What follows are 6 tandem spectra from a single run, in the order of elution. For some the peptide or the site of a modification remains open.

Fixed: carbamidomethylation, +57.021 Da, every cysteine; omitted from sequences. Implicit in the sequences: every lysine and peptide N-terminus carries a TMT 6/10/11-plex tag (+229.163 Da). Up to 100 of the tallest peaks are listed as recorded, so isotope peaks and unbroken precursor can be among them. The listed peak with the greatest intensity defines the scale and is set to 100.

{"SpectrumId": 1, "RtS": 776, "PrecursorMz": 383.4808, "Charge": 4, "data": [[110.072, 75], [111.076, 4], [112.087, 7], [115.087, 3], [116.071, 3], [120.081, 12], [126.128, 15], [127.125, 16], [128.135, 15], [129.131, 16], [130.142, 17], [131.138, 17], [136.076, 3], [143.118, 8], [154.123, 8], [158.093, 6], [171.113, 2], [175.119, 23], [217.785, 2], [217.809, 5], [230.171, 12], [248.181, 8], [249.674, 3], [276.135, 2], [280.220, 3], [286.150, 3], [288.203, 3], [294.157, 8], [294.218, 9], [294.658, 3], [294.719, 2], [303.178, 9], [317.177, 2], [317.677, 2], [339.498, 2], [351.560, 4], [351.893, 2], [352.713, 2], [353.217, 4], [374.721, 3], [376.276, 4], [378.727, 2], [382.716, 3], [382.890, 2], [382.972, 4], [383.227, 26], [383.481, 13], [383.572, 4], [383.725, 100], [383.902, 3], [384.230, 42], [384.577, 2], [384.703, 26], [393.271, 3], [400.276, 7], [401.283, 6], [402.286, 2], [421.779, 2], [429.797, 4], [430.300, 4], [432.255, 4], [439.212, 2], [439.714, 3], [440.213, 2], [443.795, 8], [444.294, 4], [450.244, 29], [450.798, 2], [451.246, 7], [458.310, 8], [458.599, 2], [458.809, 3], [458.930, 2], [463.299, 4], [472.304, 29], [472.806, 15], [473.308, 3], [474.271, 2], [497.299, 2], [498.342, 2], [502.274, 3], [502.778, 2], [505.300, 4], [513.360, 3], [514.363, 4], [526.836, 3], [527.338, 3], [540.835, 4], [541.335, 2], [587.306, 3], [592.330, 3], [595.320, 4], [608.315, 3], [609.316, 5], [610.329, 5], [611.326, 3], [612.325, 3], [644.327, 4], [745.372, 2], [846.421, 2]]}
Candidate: KPTTGHFQR as its M+1 isotope (0.99)
Observed mass: 1529.894 Da (M+1 peak)
Ion assignments:
110.072  immonium H
111.076  immonium H M+1
112.087  immonium R-NH3
120.081  immonium F
126.128  tag reporter
127.125  tag reporter
128.135  tag reporter
129.131  tag reporter
130.142  tag reporter
131.138  tag reporter
158.093  y1-NH3
175.119  y1
230.171  cleaved tag
276.135  internal-FQ
286.150  y2-NH3
294.157  y4^2
294.218  b1^2
294.658  y4^2 M+1
294.719  b1^2 M+1
303.178  y2
378.727  precursor-H2O^4
383.227  precursor^4
383.481  precursor^4 M+1
393.271  b3^2
443.795  b4^2
444.294  b4^2 M+1
450.244  y3
451.246  y3 M+1
463.299  b5-H2O^2
472.304  b5^2
472.806  b5^2 M+1
473.308  b5^2 M+2
540.835  b6^2
541.335  b6^2 M+1
587.306  y4
644.327  y5
745.372  y6
846.421  y7

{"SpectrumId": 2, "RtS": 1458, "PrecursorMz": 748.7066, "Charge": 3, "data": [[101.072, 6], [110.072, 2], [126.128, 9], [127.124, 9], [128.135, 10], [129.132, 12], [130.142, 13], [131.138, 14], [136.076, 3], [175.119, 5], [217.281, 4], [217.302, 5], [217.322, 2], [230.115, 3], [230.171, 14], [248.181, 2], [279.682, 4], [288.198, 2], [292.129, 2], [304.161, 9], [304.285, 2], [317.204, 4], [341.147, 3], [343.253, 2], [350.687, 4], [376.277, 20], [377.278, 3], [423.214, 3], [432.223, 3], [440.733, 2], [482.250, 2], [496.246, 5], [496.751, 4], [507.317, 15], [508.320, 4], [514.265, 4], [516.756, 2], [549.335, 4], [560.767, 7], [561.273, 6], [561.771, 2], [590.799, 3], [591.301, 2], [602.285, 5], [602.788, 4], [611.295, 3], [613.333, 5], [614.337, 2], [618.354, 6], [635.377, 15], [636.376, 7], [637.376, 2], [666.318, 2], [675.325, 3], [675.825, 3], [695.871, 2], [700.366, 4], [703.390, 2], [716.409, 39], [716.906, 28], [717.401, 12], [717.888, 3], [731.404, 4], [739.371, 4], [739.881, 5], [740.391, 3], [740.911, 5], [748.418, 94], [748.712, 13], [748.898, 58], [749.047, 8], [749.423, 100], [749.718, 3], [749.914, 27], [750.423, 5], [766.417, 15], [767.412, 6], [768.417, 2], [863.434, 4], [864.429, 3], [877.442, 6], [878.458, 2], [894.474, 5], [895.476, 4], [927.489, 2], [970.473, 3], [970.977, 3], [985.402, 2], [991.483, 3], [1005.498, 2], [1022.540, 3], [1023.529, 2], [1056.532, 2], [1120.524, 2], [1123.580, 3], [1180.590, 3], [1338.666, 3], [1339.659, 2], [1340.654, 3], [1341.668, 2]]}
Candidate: M[Oxidation]HVSYQETQQMQMK as its M+1 isotope (0.99)
Species: Rattus norvegicus; Observed mass: 2243.098 Da (M+1 peak)
Ion assignments:
101.072  immonium Q
110.072  immonium H
126.128  tag reporter
127.124  tag reporter
128.135  tag reporter
129.132  tag reporter
130.142  tag reporter
131.138  tag reporter
136.076  immonium Y
230.115  internal-TQ
230.171  cleaved tag
292.129  internal-YQ
350.687  b4^2
376.277  y1
377.278  y1 M+1
423.214  b5-H2O^2
432.223  b5^2
496.246  b6^2
496.751  b6^2 M+1
507.317  y2
508.320  y2 M+1
514.265  b2
549.335  b3-CH4SO
560.767  b7^2
561.273  b7^2 M+1
561.771  b7^2 M+2
602.285  b8-H2O^2
602.788  b8-H2O^2 M+1
611.295  b8^2
613.333  b3
614.337  b3 M+1
618.354  y3-NH3
635.377  y3
636.376  y3 M+1
637.376  y3 M+2
666.318  b9-H2O^2
675.325  b9^2
675.825  b9^2 M+1
700.366  b4
766.417  y4
863.434  b5
877.442  y5-NH3
894.474  y5
895.476  y5 M+1
927.489  b6-CH4SO
991.483  b6
1005.498  y6-NH3
1022.540  y6
1056.532  b7-CH4SO
1120.524  b7
1123.580  y7

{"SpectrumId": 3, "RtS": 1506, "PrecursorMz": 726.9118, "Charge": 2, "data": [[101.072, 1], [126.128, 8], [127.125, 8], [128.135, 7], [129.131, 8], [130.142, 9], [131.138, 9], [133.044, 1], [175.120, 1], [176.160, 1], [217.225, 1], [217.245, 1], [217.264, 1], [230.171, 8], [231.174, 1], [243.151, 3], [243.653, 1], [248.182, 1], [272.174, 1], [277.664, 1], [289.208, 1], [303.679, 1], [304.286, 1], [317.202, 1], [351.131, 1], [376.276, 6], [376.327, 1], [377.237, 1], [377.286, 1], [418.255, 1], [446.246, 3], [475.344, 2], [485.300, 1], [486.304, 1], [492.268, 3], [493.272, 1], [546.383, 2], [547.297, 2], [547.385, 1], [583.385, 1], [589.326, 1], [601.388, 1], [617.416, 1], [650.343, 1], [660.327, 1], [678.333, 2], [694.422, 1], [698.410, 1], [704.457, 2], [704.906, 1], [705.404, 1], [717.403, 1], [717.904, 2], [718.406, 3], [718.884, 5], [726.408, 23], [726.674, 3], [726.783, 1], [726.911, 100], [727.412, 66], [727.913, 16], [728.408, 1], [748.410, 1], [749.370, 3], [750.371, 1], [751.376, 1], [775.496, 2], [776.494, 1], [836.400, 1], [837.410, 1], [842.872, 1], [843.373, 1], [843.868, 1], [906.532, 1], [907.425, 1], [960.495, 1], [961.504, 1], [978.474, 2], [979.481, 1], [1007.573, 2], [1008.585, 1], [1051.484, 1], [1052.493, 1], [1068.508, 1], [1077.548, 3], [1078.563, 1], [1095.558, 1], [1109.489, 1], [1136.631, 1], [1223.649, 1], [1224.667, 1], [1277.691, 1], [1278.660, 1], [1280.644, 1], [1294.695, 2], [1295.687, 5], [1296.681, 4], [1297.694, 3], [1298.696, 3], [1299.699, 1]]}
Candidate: SETMASAAVK (0.99)
Species: Rattus norvegicus; Observed mass: 1451.809 Da
Ion assignments:
126.128  tag reporter
127.125  tag reporter
128.135  tag reporter
129.131  tag reporter
130.142  tag reporter
131.138  tag reporter
230.171  cleaved tag
231.174  cleaved tag M+1
289.208  a1
317.202  b1
376.276  y1
418.255  a2
446.246  b2
475.344  y2
546.383  y3
547.297  b3
547.385  y3 M+1
617.416  y4
660.327  b4-H2O
678.333  b4
704.457  y5
717.904  precursor-H2O^2
718.406  precursor-NH3^2
726.911  precursor^2
727.412  precursor^2 M+1
727.913  precursor^2 M+2
749.370  b5
750.371  b5 M+1
751.376  b5 M+2
775.496  y6
776.494  y6 M+1
836.400  b6
837.410  b6 M+1
906.532  y7
907.425  b7
978.474  b8
979.481  b8 M+1
1007.573  y8
1008.585  y8 M+1
1077.548  b9
1136.631  y9

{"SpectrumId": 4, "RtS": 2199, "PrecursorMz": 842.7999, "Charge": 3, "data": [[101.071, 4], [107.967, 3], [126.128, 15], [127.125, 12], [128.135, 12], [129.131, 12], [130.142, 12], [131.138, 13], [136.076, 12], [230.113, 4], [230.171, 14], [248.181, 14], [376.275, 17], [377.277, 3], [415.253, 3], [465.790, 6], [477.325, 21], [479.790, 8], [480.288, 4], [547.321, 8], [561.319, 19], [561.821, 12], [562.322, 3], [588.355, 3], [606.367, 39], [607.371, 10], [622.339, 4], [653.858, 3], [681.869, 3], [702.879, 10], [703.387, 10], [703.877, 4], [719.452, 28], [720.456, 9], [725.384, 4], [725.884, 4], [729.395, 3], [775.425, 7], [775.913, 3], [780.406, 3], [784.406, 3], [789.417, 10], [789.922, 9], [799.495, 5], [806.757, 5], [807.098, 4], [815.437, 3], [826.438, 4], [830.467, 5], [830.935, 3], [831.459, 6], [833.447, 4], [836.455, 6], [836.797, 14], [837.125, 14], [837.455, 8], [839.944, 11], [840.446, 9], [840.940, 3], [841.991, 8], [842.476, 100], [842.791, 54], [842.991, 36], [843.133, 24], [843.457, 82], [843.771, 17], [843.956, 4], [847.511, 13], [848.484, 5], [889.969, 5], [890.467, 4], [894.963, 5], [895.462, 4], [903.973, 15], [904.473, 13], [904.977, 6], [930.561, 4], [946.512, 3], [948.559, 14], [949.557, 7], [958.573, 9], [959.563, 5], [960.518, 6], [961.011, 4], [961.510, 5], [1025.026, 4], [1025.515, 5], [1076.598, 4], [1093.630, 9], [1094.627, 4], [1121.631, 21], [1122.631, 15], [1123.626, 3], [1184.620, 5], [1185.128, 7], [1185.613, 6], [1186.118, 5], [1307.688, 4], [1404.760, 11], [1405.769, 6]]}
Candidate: RFPASGLYPSGSQTQIETK as its M+1 isotope (0.99)
Observed mass: 2525.378 Da (M+1 peak)
Ion assignments:
101.071  immonium Q
126.128  tag reporter
127.125  tag reporter
128.135  tag reporter
129.131  tag reporter
130.142  tag reporter
131.138  tag reporter
136.076  immonium Y
230.113  internal-QT
230.171  cleaved tag
376.275  y1
377.277  y1 M+1
415.253  y5-H2O^2
477.325  y2
479.790  b7^2
480.288  b7^2 M+1
561.319  b8^2
561.821  b8^2 M+1
562.322  b8^2 M+2
588.355  y3-H2O
606.367  y3
607.371  y3 M+1
681.869  b11^2
702.879  y11^2
703.387  y11^2 M+1
719.452  y4
720.456  y4 M+1
725.384  b12^2
725.884  b12^2 M+1
775.913  y12-NH3^2
780.406  b13-H2O^2
784.406  y12^2
789.417  b13^2
789.922  b13^2 M+1
830.467  y5-NH3
830.935  b14-H2O^2
836.455  precursor-H2O^3
836.797  precursor-NH3^3
837.125  precursor-NH3^3 M+1
837.455  precursor-NH3^3 M+2
839.944  b14^2
840.446  b14^2 M+1
840.940  b14^2 M+2
847.511  y5
894.963  b15-H2O^2
895.462  b15-H2O^2 M+1
903.973  b15^2
904.473  b15^2 M+1
904.977  b15^2 M+2
930.561  y6-H2O
948.559  y6
949.557  y6 M+1
958.573  b7
960.518  b16^2
1025.026  b17^2
1076.598  y7
1093.630  a8
1094.627  a8 M+1
1121.631  b8
1122.631  b8 M+1
1123.626  b8 M+2
1307.688  y10
1404.760  y11
1405.769  y11 M+1

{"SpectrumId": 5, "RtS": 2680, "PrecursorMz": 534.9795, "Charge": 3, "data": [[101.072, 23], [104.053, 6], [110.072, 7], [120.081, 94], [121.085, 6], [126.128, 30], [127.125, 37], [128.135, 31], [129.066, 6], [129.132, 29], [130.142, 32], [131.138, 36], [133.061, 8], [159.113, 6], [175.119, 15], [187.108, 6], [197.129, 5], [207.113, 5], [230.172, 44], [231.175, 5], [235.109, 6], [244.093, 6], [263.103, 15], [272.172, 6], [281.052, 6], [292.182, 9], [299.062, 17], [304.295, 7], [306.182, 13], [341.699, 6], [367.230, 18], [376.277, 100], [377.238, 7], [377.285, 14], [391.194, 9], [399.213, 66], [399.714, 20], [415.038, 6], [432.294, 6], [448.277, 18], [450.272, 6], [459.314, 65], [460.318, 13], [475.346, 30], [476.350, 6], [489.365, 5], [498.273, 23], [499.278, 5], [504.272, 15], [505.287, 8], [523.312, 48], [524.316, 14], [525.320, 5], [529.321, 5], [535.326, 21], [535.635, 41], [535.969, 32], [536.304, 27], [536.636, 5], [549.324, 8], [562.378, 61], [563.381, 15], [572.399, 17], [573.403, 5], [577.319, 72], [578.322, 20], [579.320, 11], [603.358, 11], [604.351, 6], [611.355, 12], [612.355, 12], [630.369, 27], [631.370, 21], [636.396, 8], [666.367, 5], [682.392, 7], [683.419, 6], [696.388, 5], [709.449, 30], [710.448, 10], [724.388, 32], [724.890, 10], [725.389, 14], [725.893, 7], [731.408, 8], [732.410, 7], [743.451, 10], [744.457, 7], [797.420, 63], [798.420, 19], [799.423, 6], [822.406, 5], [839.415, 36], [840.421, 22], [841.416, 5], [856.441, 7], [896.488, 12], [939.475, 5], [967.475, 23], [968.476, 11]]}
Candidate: unidentified
Observed mass: 1601.917 Da

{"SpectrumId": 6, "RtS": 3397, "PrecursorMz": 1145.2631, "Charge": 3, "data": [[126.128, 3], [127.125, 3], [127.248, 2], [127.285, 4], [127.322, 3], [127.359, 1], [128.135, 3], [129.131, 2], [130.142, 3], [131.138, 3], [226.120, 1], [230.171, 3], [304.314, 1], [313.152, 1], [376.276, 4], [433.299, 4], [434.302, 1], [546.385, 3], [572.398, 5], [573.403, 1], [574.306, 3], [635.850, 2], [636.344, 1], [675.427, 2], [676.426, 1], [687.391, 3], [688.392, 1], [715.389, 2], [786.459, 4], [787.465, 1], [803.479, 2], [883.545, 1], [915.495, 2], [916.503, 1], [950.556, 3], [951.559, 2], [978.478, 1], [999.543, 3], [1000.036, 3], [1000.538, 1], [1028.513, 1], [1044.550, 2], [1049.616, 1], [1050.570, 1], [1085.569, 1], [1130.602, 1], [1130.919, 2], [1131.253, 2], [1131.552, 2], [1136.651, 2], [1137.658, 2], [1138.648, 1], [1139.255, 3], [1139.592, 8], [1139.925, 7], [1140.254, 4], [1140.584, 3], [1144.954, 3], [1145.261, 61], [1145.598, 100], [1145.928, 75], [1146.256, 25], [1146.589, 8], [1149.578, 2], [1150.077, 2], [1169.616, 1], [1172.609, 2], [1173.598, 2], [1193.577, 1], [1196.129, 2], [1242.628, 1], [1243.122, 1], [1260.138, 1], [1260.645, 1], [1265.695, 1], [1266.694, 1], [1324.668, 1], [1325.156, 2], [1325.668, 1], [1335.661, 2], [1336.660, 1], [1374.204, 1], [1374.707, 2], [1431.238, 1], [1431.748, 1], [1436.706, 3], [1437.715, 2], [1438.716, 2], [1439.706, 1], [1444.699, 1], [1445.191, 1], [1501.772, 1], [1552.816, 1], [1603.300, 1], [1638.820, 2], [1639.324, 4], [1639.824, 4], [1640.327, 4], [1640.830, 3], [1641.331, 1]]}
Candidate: no reliable match
Observed mass: 3432.767 Da

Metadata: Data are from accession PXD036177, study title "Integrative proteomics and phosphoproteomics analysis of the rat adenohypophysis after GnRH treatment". Biological source: Rattus norvegicus. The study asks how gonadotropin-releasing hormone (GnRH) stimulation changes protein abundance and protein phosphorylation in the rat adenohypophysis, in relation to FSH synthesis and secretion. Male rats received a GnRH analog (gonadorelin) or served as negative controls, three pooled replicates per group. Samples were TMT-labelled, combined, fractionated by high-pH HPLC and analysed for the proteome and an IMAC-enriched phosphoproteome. Experimental condition: material: adenohypophysis; multiplexed conditions: negative control and GnRH (gonadorelin) treated. The peptides come from proteins digested with trypsin. The spectra come from Q Exactive HF, and fragmentation was by HCD.